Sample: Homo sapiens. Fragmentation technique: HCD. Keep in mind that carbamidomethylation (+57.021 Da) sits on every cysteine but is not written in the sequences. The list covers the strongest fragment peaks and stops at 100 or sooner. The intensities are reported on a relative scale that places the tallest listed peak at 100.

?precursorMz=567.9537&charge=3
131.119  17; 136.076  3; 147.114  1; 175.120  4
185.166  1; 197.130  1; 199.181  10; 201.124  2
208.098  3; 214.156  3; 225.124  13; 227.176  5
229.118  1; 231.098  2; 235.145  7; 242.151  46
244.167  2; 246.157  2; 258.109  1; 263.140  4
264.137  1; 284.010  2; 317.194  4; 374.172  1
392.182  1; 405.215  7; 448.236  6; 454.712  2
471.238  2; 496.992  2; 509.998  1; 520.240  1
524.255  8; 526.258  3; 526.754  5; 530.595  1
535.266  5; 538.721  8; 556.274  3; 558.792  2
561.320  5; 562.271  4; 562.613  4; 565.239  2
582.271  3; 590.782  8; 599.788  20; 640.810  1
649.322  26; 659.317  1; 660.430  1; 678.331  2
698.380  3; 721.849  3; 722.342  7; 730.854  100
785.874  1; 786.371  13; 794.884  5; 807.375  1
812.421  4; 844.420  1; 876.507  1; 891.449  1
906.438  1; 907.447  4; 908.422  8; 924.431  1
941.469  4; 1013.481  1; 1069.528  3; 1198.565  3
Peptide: LQYVEQENHLMAAR
P(correct): 99%
Other possibilities: n/a
Elemental formula: C73H116N22O23S
Monoisotopic mass: 1700.8304 Da
Share of listed intensity explained: 75%
Bonds covered: 13 of 13
Protein match: Pre-mRNA-processing factor 39 (PRPF39, Q86UA1)
Residues: 102-115
Species: Homo sapiens
Precursor neutral mass: 1700.839 Da
Peak assignments: 136.076 (Y immonium) | 175.120 (y1) | 201.124 (internal VE-CO) | 214.156 (a2) | 225.124 (b2-NH3) | 229.118 (internal VE) | 235.145 (internal YV-CO) | 242.151 (b2) | 246.157 (y2) | 258.109 (internal EQ) | 263.140 (internal YV) | 317.194 (y3) | 374.172 (internal YVE-H2O) | 392.182 (internal YVE) | 405.215 (b3) | 448.236 (y4) | 471.238 (y8++) | 520.240 (internal QYVE) | 526.258 (y9-H2O++) | 526.754 (y9-NH3++) | 535.266 (y9++) | 561.320 (y5) | 590.782 (y10-H2O++) | 599.788 (y10++) | 640.810 (y11-NH3++) | 649.322 (y11++) | 698.380 (y6) | 721.849 (y12-H2O++) | 722.342 (y12-NH3++) | 730.854 (y12++) | 785.874 (y13-H2O++) | 786.371 (y13-NH3++) | 794.884 (y13++) | 812.421 (y7) | 924.431 (y8-NH3) | 941.469 (y8) | 1069.528 (y9) | 1198.565 (y10)